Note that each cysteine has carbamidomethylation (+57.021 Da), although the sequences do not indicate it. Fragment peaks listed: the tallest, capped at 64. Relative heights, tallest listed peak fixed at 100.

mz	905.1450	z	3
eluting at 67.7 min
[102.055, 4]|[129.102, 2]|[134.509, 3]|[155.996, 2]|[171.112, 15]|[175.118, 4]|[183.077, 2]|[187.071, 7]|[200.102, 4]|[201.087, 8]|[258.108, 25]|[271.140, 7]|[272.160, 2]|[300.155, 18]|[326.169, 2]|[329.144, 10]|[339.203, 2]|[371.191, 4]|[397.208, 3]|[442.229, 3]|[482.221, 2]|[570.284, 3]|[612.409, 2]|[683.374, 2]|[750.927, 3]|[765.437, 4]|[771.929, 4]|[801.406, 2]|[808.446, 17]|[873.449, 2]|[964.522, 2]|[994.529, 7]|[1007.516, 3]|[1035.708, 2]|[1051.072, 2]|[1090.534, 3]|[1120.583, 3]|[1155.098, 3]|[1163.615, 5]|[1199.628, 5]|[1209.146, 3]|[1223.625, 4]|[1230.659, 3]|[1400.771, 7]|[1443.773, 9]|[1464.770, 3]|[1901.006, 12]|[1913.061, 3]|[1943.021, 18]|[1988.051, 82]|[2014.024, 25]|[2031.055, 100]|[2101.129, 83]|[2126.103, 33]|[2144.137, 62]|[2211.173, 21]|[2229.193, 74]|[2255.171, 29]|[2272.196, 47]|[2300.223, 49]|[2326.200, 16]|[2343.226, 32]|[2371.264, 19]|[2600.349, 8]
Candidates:
  LGEAAQLSCQIVGRPLPDIK[Carbamyl]WYR	0.25
Identified fragments:
* 175.118 = y1
* 808.446 = y5
* 1230.659 = y9
* 1443.773 = y11
* 771.929 = y12²⁺
* 2031.055 = y16
* 2144.137 = y17
* 2272.196 = y18
* 2343.226 = y19
* 2600.349 = y22
* 171.112 = b2
* 300.155 = b3
* 371.191 = b4
* 442.229 = b5
* 570.284 = b6
* 683.374 = b7
* 2014.024 = y16-NH3
* 1007.516 = y16-NH3²⁺
* 2255.171 = y18-NH3
* 2326.200 = y19-NH3
* 1163.615 = y19-NH3²⁺
* 272.160 = a3
* 183.077 = int EA-H2O
* 187.071 = int GE
* 200.102 = int AQ
* 201.087 = int EA
* 258.108 = int GEA
* 271.140 = int AAQ
* 326.169 = int LPD
* 329.144 = int GEAA
* 102.055 = Imm-E

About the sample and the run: The analysed material came from Mus musculus. Muscle protein reduced (DTT), alkylated (IAA), trypsin-digested; acetyl-lysine peptides enriched with PTMScan immunoaffinity beads, C18 cleanup; one-hour gradient on Q Exactive HF, technical duplicates. Recorded for this sample: genotype: PABPN1 knockdown (shRNA); extract: acetyl-lysine peptide enrichment. Proteolysis was carried out with trypsin.